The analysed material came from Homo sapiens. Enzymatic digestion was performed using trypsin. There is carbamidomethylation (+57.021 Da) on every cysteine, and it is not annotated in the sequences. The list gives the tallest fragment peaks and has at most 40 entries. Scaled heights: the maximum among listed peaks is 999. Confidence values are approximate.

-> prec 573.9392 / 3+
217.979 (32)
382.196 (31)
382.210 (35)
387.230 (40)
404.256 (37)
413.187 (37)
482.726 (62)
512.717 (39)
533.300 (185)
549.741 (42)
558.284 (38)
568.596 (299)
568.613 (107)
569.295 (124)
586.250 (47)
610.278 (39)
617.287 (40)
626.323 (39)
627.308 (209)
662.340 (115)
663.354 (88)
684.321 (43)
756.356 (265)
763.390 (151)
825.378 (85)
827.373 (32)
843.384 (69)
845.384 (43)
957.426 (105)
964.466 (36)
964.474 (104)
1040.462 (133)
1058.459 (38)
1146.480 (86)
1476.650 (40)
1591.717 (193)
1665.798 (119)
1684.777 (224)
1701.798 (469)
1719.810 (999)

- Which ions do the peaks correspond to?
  {"382.196": "y6++", "387.230": "y3-NH3", "404.256": "y3", "413.187": "b8-H2O++", "533.300": "y4", "610.278": "b6-NH3", "617.287": "y11-H2O++", "627.308": "b6", "662.340": "y5", "756.356": "b7", "763.390": "y6", "825.378": "b8-H2O", "843.384": "b8", "957.426": "b9", "964.466": "y8", "1040.462": "b10-H2O", "1058.459": "b10", "1476.650": "y13-H2O", "1591.717": "y14", "1719.810": "p"}

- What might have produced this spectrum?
  KPENSAESNTEETKR
Conf.: almost certain
Next best: -

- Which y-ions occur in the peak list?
  y3, y4, y5, y6, y8 and y14.